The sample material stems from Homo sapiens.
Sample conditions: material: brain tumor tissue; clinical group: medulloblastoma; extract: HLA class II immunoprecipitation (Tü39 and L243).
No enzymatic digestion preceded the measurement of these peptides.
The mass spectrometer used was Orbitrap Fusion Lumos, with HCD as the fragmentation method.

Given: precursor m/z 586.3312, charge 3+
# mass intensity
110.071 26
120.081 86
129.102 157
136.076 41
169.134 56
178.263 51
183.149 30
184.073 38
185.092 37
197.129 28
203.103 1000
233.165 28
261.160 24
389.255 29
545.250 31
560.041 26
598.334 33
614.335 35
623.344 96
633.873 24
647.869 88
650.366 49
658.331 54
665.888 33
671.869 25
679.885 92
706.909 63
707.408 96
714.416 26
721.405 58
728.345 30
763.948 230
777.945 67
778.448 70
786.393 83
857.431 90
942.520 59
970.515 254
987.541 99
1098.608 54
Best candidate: ERQMLQALKFLPVPS [almost certain, 99%]
Precursor mass error: +0.7 ppm
Intensity explained: 65%
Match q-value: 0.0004
Protein's organism: Homo sapiens
Order not shown by the fragments: E1-M4, P12-V13, P14-S15
Marked peaks: 120.081 immonium F; 169.134 int. PV-CO; 185.092 y2-H2O; 197.129 int. PV; 203.103 y2; 233.165 int. FL-CO; 261.160 int. FL; 389.255 int. LKF; 545.250 b4; 614.335 b10-H2O(2+); 623.344 b10(2+); 658.331 b5; 679.885 b11(2+); 777.945 b13(2+); 778.448 b13(2+) isotope; 786.393 b6; 857.431 b7; 942.520 a8; 970.515 b8; 1098.608 b9